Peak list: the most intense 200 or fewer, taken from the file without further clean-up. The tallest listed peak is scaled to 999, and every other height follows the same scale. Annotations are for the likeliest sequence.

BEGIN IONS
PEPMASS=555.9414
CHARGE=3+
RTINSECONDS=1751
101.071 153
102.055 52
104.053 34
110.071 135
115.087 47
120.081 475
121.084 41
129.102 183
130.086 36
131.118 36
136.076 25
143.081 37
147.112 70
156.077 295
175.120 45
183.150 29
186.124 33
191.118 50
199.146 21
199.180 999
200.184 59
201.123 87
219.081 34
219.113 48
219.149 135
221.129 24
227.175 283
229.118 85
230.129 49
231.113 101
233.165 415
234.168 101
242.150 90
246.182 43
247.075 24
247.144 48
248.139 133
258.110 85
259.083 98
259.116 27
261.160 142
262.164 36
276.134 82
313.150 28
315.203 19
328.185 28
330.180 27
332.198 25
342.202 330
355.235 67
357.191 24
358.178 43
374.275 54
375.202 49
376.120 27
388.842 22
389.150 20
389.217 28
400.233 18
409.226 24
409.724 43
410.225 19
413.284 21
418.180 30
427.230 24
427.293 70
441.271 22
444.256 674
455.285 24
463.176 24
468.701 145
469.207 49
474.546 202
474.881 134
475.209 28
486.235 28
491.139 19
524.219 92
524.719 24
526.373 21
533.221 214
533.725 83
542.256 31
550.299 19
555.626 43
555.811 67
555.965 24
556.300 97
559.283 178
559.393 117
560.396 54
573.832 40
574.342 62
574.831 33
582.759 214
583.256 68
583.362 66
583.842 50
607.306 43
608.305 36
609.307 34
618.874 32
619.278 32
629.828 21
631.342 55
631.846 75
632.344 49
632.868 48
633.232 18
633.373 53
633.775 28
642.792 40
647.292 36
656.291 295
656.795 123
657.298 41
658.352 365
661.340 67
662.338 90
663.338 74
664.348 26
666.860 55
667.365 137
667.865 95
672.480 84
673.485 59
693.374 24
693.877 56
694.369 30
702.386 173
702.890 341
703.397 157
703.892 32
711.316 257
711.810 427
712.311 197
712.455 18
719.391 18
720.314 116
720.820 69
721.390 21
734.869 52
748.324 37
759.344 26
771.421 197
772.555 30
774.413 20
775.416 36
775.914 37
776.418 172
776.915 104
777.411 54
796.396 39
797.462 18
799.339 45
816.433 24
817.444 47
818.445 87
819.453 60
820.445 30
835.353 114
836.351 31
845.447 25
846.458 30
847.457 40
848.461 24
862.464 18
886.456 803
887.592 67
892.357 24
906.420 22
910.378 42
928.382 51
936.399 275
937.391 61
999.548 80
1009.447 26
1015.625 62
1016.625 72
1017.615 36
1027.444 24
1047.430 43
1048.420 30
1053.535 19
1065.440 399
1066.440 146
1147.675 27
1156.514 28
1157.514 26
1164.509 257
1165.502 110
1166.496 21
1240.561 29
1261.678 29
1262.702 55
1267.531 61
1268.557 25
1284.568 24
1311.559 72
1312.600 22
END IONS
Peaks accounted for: 156.077: y1 +H | 259.083: y2 +C | 463.176: y4 +GF | 619.278: y5 +R | 748.324: y6 +E | 835.353: y7 +S | 418.180: y7++ | 936.399: y8 +T | 468.701: y8++ | 1065.440: y9 +E | 533.221: y9++ | 1164.509: y10 +V | 582.759: y10++ | 1311.559: y11 +F | 656.291: y11++ | 720.314: y12++ +Q | 227.175: b2 +II | 355.235: b3 +Q | 1047.430: y9-H2O | 1048.420: y9-NH3 | 524.219: y9-H2O++ | 647.292: y11-H2O++ | 711.316: y12-H2O++ | 711.810: y12-NH3++ | 583.362: b5-H2O | 199.180: a2 | 201.123: int(VE-CO) | 219.149: int(FV-CO) | 229.118: int(VE) | 242.150: int(IQ) | 247.144: int(FV) | 248.139: int(QF-CO) | 276.134: int(QF) | 375.202: int(QFV) | 389.217: int(IQF) | 101.071: imm Q | 102.055: imm E | 110.071: imm H | 120.081: imm F | 121.084: imm F isotope | 200.184: a2 isotope | 469.207: y8++ isotope | 524.719: y9-H2O++ isotope | 533.725: y9++ isotope | 583.256: y10++ isotope | 656.795: y11++ isotope | 657.298: y11++ 2nd isotope | 712.311: y12-NH3++ isotope | 720.820: y12++ isotope | 836.351: y7 isotope | 1066.440: y9 isotope | 1165.502: y10 isotope | 1166.496: y10 2nd isotope
Match: IIQFVETSERGFCH (prob. 99%)
Chemical formula: C74H112N20O22S
Mass error: +2.6 ppm
Matched intensity: 43%
Backbone bonds with an ion: 11 of 13
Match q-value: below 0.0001
Species: Akkermansia muciniphila
Stretches of unproven order: G11-F12
Likely also present: LLDIVDPTAR (2+, m/z 556.82): 175.120: y1 | 342.202: b3 | 444.256: y4 | 455.285: b4 | 559.283: y5 | 658.352: y6 | 886.456: y8 | 999.548: y9

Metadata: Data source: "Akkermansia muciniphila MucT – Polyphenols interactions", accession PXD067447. The sample was prepared from Akkermansia muciniphila ATCC BAA-835. The sample: strain: MucT (ATCC BAA-835); material: cells; medium: basal medium; treatment: vehicle control; time: 21 h. Enzyme used for proteolysis: trypsin. The fragmentation method was HCD, and the measurements were made on Orbitrap Exploris 480.